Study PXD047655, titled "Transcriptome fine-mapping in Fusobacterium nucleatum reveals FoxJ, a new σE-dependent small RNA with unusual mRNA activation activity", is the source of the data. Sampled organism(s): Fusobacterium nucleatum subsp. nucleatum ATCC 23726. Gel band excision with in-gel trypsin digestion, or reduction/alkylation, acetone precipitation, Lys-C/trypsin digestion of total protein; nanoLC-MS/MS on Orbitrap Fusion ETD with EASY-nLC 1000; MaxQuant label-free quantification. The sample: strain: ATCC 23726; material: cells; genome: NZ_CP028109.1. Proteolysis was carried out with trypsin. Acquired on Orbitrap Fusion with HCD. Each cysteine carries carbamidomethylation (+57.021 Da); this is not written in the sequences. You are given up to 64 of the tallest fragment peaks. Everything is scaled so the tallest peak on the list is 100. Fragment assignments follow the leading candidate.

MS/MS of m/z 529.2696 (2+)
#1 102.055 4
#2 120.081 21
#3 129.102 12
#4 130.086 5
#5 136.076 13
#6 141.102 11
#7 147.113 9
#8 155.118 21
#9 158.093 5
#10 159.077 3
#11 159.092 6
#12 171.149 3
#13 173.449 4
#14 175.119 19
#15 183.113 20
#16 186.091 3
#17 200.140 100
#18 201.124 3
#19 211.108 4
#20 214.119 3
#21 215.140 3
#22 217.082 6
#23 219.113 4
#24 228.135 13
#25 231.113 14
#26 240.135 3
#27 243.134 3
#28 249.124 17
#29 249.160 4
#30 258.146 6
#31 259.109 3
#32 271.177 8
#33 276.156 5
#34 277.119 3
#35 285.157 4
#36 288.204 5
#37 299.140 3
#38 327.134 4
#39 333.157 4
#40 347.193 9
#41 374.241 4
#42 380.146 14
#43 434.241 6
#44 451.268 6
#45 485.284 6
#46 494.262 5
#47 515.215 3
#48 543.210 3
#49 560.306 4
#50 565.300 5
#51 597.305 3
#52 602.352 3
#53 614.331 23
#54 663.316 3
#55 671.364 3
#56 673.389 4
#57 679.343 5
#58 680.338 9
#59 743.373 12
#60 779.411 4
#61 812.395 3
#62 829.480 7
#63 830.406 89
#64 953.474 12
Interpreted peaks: 175.119 y1, 288.204 y2, 451.268 y3, 614.331 y4, 743.373 y5, 830.406 y6, 228.135 b2, 158.093 y1-NH3, 271.177 y2-NH3, 434.241 y3-NH3, 597.305 y4-NH3, 812.395 y6-H2O, 211.108 b2-NH3, 200.140 a2, 183.113 int IS-H2O, 201.124 int IS, 217.082 int SE, 299.140 int YY-CO, 327.134 int YY, 380.146 int SEY, 543.210 int SEYY, 102.055 immonium E, 136.076 immonium Y
Possible peptides:
1. NISEYYLR, probability 99%
PTMs: none; Molecular formula: C48H72N12O15; Matched intensity: 58%; Backbone bonds with an ion: 6 of 7; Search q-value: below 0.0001; Protein: ATP--cob(I)alamin adenosyltransferase (HMPREF0397_1337, D5RDQ2); Location: 804-811; Organism: Fusobacterium nucleatum; Observed mass: 1056.525 Da